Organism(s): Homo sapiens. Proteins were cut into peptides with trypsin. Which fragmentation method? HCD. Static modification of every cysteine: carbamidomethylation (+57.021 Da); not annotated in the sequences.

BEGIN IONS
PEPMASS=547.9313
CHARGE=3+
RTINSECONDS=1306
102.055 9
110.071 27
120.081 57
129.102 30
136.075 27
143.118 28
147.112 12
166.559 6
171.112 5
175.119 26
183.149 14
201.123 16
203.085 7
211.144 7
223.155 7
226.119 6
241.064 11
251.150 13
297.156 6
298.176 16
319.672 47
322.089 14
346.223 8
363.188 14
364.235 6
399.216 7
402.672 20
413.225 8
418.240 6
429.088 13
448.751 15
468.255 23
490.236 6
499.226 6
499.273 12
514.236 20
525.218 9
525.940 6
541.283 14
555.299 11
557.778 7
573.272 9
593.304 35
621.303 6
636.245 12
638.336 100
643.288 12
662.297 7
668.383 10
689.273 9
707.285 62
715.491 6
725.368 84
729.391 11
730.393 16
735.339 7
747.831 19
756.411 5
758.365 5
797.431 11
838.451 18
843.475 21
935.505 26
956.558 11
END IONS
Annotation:
110.071: Imm-H
175.119: y1
183.149: internal PL-CO
201.123: internal LS
211.144: internal PL
226.119: internal PQ
298.176: internal PLS
319.672: y5^2
322.089: b2
363.188: y6^2
413.225: y3
468.255: y8^2
541.283: y4
636.245: b6
638.336: y5
643.288: b7-CH4SO
689.273: b7-H2O
707.285: b7
725.368: y6
838.451: y7
935.505: y8
Peptide call: [+43.0058]-M[+15.9949]MLSGGAPLSPQTHR
ID confidence: 0.50
Other candidates: [+43.0058]-MM[+15.9949]LSGGAPLSPQTHR (prob. 0.45)
Same sequence; the site is what is uncertain.
Protein: Long-chain-fatty-acid--CoA ligase 4 (ACSL4, O60488); Taxon: Homo sapiens; Precursor neutral mass: 1640.772 Da